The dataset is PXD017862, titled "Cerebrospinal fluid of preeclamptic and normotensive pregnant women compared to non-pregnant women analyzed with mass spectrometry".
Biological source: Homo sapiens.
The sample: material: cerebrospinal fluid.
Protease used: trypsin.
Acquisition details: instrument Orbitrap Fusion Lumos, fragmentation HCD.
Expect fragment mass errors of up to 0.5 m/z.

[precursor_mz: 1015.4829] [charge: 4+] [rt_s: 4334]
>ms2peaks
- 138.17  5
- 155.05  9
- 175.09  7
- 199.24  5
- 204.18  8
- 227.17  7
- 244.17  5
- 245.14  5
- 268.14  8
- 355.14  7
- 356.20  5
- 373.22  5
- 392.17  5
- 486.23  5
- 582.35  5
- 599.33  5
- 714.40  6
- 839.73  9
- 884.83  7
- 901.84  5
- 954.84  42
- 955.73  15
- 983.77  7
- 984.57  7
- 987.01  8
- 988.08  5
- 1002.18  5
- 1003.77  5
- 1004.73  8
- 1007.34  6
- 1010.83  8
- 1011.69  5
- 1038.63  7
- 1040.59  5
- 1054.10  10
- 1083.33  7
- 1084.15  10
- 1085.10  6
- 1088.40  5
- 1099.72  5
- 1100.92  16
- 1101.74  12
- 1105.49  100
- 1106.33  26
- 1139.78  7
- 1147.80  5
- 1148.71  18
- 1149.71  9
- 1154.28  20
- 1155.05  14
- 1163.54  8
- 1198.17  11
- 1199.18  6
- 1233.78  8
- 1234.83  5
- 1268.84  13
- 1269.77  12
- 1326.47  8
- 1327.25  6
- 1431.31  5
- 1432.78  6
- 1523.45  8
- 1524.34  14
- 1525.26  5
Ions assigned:
175.09	y1
199.24	a2
227.17	b2
355.14	b3
582.35	b5-NH3
599.33	b5
884.83	y23³⁺
954.84	y25³⁺
1038.63	y9
1054.10	y28³⁺ or b29-H2O³⁺
1084.15	y18²⁺
1105.49	y30³⁺
1148.71	y19²⁺
1154.28	y31³⁺
1198.17	y20²⁺
1233.78	y21²⁺
1268.84	y22²⁺
1326.47	y23²⁺
1523.45	y27²⁺
Suggested sequence: LLQDEFPGIPSPLDAAVEC(+57.02)HRGEC(+57.02)Q(+0.98)AEGVLFFQGDR
Estimated confidence: very low, 35%
Observed mass: 4057.902 Da